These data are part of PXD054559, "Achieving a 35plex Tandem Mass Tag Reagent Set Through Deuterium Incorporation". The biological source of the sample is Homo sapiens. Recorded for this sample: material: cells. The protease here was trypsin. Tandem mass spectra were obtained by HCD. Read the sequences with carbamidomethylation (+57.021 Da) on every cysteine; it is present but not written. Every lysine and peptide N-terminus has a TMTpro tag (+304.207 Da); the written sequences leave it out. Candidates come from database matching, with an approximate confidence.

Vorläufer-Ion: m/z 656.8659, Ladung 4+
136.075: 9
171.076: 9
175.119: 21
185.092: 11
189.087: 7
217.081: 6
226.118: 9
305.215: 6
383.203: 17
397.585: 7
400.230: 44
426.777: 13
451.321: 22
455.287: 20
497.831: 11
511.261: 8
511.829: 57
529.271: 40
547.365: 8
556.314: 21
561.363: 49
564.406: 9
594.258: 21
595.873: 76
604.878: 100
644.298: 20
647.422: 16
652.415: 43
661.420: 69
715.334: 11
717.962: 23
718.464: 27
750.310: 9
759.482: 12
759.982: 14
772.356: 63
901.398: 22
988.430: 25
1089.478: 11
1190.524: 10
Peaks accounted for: {"175.119": "y1 +R", "400.230": "y3 +PQ", "529.271": "y4 +E", "644.298": "y5 +D", "715.334": "y6 +A", "772.356": "y7 +G", "901.398": "y8 +E", "988.430": "y9 +S", "1089.478": "y10 +T", "1190.524": "y11 +T", "426.777": "b2(2+) +KD", "455.287": "b3(2+) +G", "511.829": "b4(2+) +L", "561.363": "b5(2+) +V", "604.878": "b6(2+) +S", "661.420": "b7(2+) +L", "717.962": "b8(2+) +L", "383.203": "y3-NH3", "511.261": "y4-H2O", "595.873": "b6-H2O(2+)", "652.415": "b7-H2O(2+)", "759.482": "b9-H2O(2+)", "171.076": "TS-H2O internal", "189.087": "TS internal", "217.081": "SE internal", "226.118": "PQ internal", "305.215": "intact tag", "718.464": "b8(2+) 13C", "759.982": "b9-H2O(2+) 13C"}
Suggested sequence: KDGLVSLLTTSEGADEPQR
Reliability: high, 99%
Other contenders: none
Chemical formula: C100[13C]14H192N26[15N]4O39; Calculated monoisotopic mass: 2623.4314 Da; Matched intensity: 85%; Bond coverage: 16 of 18; Protein match: Galactokinase (GALK1, P51570); Location: 69-87; Observed mass: 2623.434 Da; Residues whose order the peaks leave open: K1-D2, P17-Q18